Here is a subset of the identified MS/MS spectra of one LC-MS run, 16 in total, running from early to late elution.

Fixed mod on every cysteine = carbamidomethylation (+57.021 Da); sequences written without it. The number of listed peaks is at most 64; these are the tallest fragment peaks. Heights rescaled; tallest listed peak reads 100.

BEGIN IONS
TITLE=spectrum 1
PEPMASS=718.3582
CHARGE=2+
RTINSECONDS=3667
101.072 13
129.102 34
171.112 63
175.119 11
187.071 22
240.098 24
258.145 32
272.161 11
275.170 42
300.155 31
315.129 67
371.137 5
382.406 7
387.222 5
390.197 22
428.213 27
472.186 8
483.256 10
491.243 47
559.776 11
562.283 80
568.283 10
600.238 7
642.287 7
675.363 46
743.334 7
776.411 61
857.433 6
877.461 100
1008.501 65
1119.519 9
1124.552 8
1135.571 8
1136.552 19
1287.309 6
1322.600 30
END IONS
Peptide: IGEQMTTIATDQK, 99%
Matched peaks: imm Q 101.072, y1-H2O 129.102, b2 171.112, internal-GE 187.071, y2-NH3 258.145, a3 272.161, y2 275.170, b3 300.155, internal-GEQ 315.129, internal-TTIA 387.222, y3 390.197, b4 428.213, y4 491.243, y10-H2O(2+) 559.776, y5 562.283, b6-H2O 642.287, y6 675.363, b7-H2O 743.334, y7 776.411, y8 877.461, y9 1008.501, y10 1136.552

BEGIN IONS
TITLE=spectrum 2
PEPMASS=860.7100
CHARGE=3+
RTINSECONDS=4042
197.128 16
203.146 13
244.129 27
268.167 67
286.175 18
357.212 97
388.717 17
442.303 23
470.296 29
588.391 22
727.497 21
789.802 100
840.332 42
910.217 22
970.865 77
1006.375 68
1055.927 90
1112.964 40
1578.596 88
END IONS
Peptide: LTAAIVATCTPECTAAHCTDECK, 90%
Matched peaks: b2-H2O 197.128, internal-TAA 244.129, b3-H2O 268.167, b3 286.175, b4 357.212, a5 442.303, b5 470.296, y13(2+) 789.802, y14(2+) 840.332, y16(2+) 970.865, y17(2+) 1006.375, y18(2+) 1055.927, y13 1578.596

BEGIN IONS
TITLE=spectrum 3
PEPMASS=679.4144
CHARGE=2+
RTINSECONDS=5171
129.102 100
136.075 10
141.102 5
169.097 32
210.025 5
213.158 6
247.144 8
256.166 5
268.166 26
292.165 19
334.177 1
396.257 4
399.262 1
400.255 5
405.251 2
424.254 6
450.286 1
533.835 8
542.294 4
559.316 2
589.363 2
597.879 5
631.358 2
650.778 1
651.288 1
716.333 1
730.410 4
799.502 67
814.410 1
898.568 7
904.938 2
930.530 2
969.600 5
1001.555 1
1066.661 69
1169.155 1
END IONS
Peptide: YKPAVPILTISR, 99%
Matched peaks: imm Y 136.075, internal-PA-CO 141.102, internal-PA 169.097, internal-PAV 268.166, b2 292.165, internal-KPAV 396.257, y7(2+) 400.255, y10(2+) 533.835, b5-NH3 542.294, b5 559.316, y5 589.363, y11(2+) 597.879, y7 799.502, y8 898.568, y9 969.600, y10 1066.661

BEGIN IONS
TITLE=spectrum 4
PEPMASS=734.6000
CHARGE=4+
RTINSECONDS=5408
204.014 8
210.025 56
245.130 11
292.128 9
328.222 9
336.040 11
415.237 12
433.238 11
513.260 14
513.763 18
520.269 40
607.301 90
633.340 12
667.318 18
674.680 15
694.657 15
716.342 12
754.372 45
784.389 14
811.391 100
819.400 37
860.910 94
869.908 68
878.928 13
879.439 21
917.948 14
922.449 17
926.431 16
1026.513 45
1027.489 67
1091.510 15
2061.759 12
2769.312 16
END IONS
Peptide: LDEDGNKSQLLHDTATLSDAGFSSTNAK, 90%
Matched peaks: internal-GFS 292.128, y4 433.238, y5 520.269, y6 607.301, b12-NH3(2+) 667.318, y7 754.372, y8 811.391, b16-H2O(2+) 860.910, b16(2+) 869.908, b17-NH3(2+) 917.948, b19(2+) 1027.489, b21(2+) 1091.510

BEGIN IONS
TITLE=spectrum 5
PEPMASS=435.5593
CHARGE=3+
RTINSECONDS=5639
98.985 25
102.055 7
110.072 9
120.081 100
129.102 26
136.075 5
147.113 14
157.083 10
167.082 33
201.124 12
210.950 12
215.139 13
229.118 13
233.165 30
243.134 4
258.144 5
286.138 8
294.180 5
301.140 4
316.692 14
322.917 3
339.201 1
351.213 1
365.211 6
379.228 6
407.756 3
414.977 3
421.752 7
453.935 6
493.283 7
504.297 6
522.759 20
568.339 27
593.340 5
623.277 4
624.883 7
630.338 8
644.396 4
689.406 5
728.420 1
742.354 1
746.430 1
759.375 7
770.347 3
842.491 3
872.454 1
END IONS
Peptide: FLGDIEHAFQK, 99%
Matched peaks: imm E 102.055, imm H 110.072, imm F 120.081, y1-H2O 129.102, y1 147.113, internal-DI-CO 201.124, internal-IE-CO 215.139, internal-DI 229.118, a2 233.165, internal-IE 243.134, y2-NH3 258.144, internal-LGD 286.138, y4 493.283, y9(2+) 522.759, y5 630.338, y6-NH3 742.354, y6 759.375, y7 872.454

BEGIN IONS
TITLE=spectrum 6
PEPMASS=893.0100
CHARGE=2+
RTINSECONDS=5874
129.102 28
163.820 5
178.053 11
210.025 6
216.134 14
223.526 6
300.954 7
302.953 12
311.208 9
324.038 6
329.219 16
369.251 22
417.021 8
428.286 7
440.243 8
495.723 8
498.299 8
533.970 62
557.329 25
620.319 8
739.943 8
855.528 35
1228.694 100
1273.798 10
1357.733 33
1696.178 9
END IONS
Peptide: SKLVEPFEPGQTLIVK, 90%
Matched peaks: y1-H2O 129.102, b2 216.134, b3-H2O 311.208, b3 329.219, b4 428.286, b5 557.329, y8 855.528, y11 1228.694, y12 1357.733

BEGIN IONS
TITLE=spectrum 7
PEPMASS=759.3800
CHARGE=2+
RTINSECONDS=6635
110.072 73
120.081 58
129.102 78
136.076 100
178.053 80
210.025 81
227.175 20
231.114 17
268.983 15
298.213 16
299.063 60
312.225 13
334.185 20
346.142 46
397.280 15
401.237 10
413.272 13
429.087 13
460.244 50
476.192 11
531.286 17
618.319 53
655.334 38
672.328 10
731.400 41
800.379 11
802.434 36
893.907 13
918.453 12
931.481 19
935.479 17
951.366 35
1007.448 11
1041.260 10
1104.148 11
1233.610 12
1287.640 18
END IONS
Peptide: VMDLQEALSAAQNK, 90%
Matched peaks: y1-H2O 129.102, b2 231.114, b3 346.142, y4 460.244, y5 531.286, y6 618.319, y7 731.400, y8 802.434, y9 931.481, y12 1287.640

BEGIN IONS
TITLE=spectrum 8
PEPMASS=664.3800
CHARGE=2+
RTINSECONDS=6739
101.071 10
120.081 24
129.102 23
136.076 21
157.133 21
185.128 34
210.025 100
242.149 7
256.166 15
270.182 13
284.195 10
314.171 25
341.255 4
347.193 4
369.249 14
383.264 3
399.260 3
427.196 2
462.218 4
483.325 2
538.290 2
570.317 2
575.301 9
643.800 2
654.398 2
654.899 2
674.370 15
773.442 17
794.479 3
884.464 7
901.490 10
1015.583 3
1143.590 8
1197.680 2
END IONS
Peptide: LAELQVVLDAEK, 99%
Matched peaks: imm Q 101.071, y1-H2O 129.102, a2 157.133, b2 185.128, b3 314.171, y3 347.193, y4 462.218, b5-NH3 538.290, y5 575.301, y6 674.370, y7 773.442, y8-NH3 884.464, y8 901.490

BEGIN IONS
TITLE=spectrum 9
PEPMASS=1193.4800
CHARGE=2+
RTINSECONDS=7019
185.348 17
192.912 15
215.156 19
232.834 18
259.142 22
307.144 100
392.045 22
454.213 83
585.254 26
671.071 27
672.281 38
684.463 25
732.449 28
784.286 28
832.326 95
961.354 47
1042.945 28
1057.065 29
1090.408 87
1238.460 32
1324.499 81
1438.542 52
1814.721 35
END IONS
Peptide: GCLGNANNFNSFEECSMFCK, 90%
Matched peaks: y2 307.144, y3 454.213, y4 585.254, y5 672.281, y6 832.326, y7 961.354, y8 1090.408, y10 1324.499, y11 1438.542

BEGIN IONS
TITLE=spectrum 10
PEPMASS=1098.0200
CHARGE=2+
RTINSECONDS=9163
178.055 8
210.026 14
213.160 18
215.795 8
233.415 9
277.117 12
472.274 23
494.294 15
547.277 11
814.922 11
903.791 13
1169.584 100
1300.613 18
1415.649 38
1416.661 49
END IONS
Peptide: LVEFAGYDMPTQYADFSIK, 90%
Matched peaks: b2 213.160, internal-EF 277.117, y4 494.294, y10 1169.584, y11 1300.613, y12 1415.649, y12+i 1416.661

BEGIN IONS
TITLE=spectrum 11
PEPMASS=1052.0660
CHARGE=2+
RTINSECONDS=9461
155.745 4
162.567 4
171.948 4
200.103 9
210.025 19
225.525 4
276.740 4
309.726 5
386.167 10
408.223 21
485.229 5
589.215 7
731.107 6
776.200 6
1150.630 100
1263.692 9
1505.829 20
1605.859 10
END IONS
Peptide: AQADLVNQLPGTIFQVNFK, 90%
Matched peaks: b2 200.103, b4 386.167, y3 408.223, y10 1150.630, y11 1263.692, y13 1505.829

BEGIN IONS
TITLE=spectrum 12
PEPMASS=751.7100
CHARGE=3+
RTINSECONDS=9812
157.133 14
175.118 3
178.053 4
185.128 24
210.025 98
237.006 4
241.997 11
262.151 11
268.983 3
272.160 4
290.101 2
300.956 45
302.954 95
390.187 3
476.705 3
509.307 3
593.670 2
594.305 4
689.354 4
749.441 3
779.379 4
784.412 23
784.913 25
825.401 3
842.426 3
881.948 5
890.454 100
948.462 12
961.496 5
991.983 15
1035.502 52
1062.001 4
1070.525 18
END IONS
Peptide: LASSDPDYAIRDLFNAIESR, 90%
Matched peaks: a2 157.133, y1 175.118, b2 185.128, y2 262.151, b3 272.160, y6 689.354, y13(2+) 784.412, y13(2+)+i 784.913, y15-NH3(2+) 881.948, y15(2+) 890.454, y19-NH3(2+) 1062.001, y19(2+) 1070.525

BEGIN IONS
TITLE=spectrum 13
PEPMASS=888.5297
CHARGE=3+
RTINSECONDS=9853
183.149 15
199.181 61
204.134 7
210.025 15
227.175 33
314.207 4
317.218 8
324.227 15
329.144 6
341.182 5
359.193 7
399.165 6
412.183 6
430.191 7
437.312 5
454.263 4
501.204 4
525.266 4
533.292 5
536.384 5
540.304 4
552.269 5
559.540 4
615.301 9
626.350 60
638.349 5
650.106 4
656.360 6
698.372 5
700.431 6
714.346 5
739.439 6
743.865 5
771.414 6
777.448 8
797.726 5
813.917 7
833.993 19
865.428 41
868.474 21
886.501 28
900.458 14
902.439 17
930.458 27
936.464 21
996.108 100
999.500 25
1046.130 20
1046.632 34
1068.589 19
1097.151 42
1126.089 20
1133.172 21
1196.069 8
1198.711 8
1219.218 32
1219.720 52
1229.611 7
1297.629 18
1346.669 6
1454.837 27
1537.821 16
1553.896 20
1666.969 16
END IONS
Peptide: ILSSATTPLIIVGAQALKGEAGAALLGK, 90%
Matched peaks: a2 199.181, y2 204.134, b2 227.175, b3 314.207, y3 317.218, internal-PLI 324.227, internal-EAGA 329.144, internal-LSSA 359.193, internal-PLII 437.312, b5-H2O 454.263, internal-PLIIV 536.384, b7-H2O 656.360, y8 700.431, b8 771.414, y17(2+) 777.448, y18(2+) 833.993, y10-H2O 868.474, y10 886.501, y22(2+) 1046.130, y22(2+)+i 1046.632, y13 1198.711, y26(2+) 1219.218, y26(2+)+i 1219.720, y16 1454.837, y17 1553.896, y18 1666.969

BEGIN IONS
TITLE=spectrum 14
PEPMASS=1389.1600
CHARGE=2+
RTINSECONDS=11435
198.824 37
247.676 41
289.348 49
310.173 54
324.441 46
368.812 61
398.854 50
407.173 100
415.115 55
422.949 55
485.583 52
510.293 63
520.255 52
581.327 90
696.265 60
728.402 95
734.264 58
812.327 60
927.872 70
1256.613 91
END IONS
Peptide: VFCLLGDGESAEGSVWEAAAFASIYK, 90%
Matched peaks: y2 310.173, b3 407.173, y4 510.293, b4 520.255, y5 581.327, y6 728.402, y11 1256.613

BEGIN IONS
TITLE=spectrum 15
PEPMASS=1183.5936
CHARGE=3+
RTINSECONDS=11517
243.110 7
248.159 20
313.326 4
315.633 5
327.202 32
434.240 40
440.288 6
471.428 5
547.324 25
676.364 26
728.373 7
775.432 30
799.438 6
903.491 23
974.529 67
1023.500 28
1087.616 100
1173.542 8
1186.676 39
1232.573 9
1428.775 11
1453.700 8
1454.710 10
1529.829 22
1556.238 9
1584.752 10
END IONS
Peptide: LVNLGCATGHPSFVMSNSFTNQVLAQVELWTK, 99%
Matched peaks: internal-NQ 243.110, y2 248.159, b3 327.202, y3 434.240, b4 440.288, y4 547.324, y5 676.364, b7 728.373, y6 775.432, y7 903.491, y8 974.529, b10 1023.500, y9 1087.616, b22-NH3(2+) 1173.542, y10 1186.676, y12 1428.775, y13 1529.829, b15 1584.752

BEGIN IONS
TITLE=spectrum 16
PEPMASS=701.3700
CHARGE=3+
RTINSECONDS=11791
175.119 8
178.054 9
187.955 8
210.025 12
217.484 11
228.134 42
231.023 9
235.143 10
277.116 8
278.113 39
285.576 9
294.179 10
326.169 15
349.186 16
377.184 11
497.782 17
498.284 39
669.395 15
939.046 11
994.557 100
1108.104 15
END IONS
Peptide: GGYVEFLNLDPEVYVLFK, 90%
Matched peaks: internal-LN 228.134, internal-EF 277.116, b3 278.113, y2 294.179, internal-LDP 326.169, a4 349.186, b4 377.184, y8(2+) 497.782, y5 669.395, y8 994.557

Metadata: Species: Caenorhabditis elegans. Sample conditions: material: whole worms; extract: tryptic digest of worm lysate. Protease: trypsin. The experiment used Q Exactive as its mass spectrometer.